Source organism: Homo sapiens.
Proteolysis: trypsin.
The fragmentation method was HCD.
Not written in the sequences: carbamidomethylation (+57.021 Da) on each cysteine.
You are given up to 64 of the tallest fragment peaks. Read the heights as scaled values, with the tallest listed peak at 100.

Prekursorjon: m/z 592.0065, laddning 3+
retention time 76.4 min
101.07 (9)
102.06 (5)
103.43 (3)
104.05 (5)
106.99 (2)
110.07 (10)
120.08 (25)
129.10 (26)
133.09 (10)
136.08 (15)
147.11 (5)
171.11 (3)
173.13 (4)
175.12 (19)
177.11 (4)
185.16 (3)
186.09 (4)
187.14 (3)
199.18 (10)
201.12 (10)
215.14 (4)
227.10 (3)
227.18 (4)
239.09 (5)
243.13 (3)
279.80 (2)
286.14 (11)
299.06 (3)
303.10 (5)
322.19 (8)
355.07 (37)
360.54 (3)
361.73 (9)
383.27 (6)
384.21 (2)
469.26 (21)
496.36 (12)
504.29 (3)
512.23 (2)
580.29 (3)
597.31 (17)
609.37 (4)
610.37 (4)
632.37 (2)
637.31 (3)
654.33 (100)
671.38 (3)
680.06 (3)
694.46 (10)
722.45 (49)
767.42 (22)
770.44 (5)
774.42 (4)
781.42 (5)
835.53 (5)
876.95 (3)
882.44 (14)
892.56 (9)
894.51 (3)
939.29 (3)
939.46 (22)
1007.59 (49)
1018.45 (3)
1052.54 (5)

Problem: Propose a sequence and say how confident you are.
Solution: ILRLPELGDLGQFFR - firm

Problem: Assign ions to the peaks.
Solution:
101.07 → imm Q
102.06 → imm E
120.08 → imm F
171.11 → int(LG)
175.12 → y1
186.09 → int(GQ)
199.18 → a2
215.14 → int(EL-28)
227.10 → int(PE)
227.18 → b2
243.13 → int(EL)
286.14 → int(LGD)
322.19 → y2
361.73 → b6(2+)
383.27 → b3
384.21 → y6(2+)
469.26 → y3
496.36 → b4
504.29 → b9(2+)
580.29 → y4-17
597.31 → y4
637.31 → y5-17
654.33 → y5
694.46 → a6
722.45 → b6
767.42 → y6
774.42 → y13(2+)
835.53 → b7
882.44 → y7
892.56 → b8
939.46 → y8
1007.59 → b9
1052.54 → y9